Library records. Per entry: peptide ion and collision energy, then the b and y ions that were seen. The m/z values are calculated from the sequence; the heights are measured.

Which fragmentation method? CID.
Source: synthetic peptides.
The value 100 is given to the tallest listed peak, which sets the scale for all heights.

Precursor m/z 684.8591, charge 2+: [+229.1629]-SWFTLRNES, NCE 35
(317.202, 7) b1
(349.135, 2) y3
(503.282, 6) b2
(505.237, 4) y4
(510.795, 25) b6^2
(526.762, 2) y8^2
(567.817, 14) b7^2
(618.321, 38) y5
(632.338, 100) b8^2
(650.350, 11) b3
(719.368, 5) y6
(751.398, 13) b4
(864.482, 11) b5
(866.437, 10) y7
(1020.583, 2) b6
(1052.516, 13) y8

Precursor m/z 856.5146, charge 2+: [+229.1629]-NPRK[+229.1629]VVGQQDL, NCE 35
(344.213, 4) b1
(527.350, 4) b5^2
(576.885, 10) b6^2
(597.367, 2) b3
(605.395, 3) b7^2
(669.424, 9) b8^2
(684.912, 9) y10^2
(733.454, 18) b9^2
(790.967, 100) b10^2
(1053.693, 2) b5
(1115.662, 2) y8
(1152.762, 3) b6
(1337.842, 1) b8
(1368.816, 5) y10

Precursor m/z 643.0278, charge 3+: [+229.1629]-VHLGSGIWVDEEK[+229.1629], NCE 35
(318.705, 3) b4^2
(329.239, 3) b1
(362.221, 2) b5^2
(375.198, 3) y4^2
(376.276, 30) y1
(390.732, 17) b6^2
(424.732, 2) y5^2
(447.274, 40) b7^2
(466.298, 7) b2
(505.318, 23) y2
(517.771, 9) y6^2
(540.314, 83) b8^2
(574.313, 2) y7^2
(579.382, 3) b3
(589.848, 100) b9^2
(602.824, 1) y8^2
(634.361, 21) y3
(636.403, 5) b4
(647.361, 8) b10^2
(674.851, 1) y10^2
(711.883, 40) b11^2
(723.435, 3) b5
(731.393, 15) y11^2
(749.388, 77) y4
(776.404, 37) b12^2
(780.457, 7) b6
(799.922, 3) y12^2
(848.456, 31) y5
(893.541, 22) b7
(1034.536, 15) y6
(1079.620, 2) b8

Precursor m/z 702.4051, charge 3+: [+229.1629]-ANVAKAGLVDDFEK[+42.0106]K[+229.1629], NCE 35
(273.694, 3) y2^2
(301.207, 4) b1
(338.216, 2) y3^2
(357.229, 4) b5^2
(376.276, 54) y1
(392.748, 3) b6^2
(411.750, 6) y4^2
(415.250, 3) b2
(469.263, 18) y5^2
(477.800, 13) b8^2
(514.319, 5) b3
(526.777, 5) y6^2
(527.335, 17) b9^2
(546.381, 34) y2
(576.311, 10) y7^2
(585.356, 8) b4
(632.853, 9) y8^2
(642.361, 15) b11^2
(661.364, 9) y9^2
(675.424, 100) y3
(696.882, 3) y10^2
(713.451, 7) b5
(715.896, 11) b12^2
(760.930, 2) y11^2
(780.417, 22) b13^2
(784.488, 15) b6
(796.448, 1) y12^2
(822.492, 11) y4
(841.509, 5) b7
(845.982, 5) y13^2
(865.470, 41) b14^2
(903.004, 8) y14^2
(937.519, 19) y5
(954.593, 9) b8
(1052.546, 21) y6
(1053.662, 16) b9
(1151.615, 9) y7
(1168.689, 3) b10
(1264.699, 1) y8
(1283.716, 4) b11
(1321.720, 1) y9
(1392.757, 2) y10
(1430.784, 2) b12

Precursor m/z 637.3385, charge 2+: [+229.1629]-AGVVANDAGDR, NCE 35
(301.207, 8) b1
(358.229, 4) b2
(359.659, 2) y7^2
(418.204, 85) y4
(457.297, 17) b3
(458.728, 3) y9^2
(487.239, 1) y10^2
(533.231, 3) y5
(556.366, 13) b4
(647.274, 2) y6
(718.311, 6) y7
(741.446, 7) b6
(817.380, 12) y8
(856.473, 100) b7
(916.448, 2) y9
(927.510, 6) b8
(973.470, 13) y10
(984.531, 4) b9
(1099.558, 31) b10

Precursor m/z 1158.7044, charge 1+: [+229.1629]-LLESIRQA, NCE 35
(343.254, 7) b1
(374.215, 2) y3
(456.338, 18) b2
(487.299, 6) y4
(574.331, 60) y5
(585.381, 47) b3
(672.413, 51) b4
(703.373, 6) y6
(785.497, 43) b5
(816.457, 11) y7
(941.598, 100) b6
(1069.657, 67) b7

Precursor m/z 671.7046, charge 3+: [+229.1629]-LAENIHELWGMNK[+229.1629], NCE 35
(343.254, 6) b1
(376.276, 13) y1
(414.291, 1) b2
(432.734, 2) y5^2
(454.264, 31) b6^2
(489.276, 5) y6^2
(490.319, 19) y2
(518.785, 88) b7^2
(543.334, 9) b3
(553.797, 1) y7^2
(575.327, 100) b8^2
(621.359, 19) y3
(622.326, 10) y8^2
(657.377, 13) b4
(678.381, 46) y4
(696.877, 59) b10^2
(735.890, 1) y10^2
(762.398, 13) b11^2
(770.461, 31) b5
(800.411, 1) y11^2
(819.419, 12) b12^2
(835.930, 2) y12^2
(864.460, 49) y5
(907.520, 5) b6
(977.544, 16) y6
(1036.562, 2) b7
(1106.587, 7) y7
(1149.646, 1) b8

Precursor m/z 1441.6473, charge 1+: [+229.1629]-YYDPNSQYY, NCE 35
(556.297, 7) b2
(671.324, 100) b3
(771.331, 6) y6
(882.419, 7) b5
(969.452, 7) b6
(1049.421, 1) y8
(1097.510, 24) b7
(1260.573, 34) b8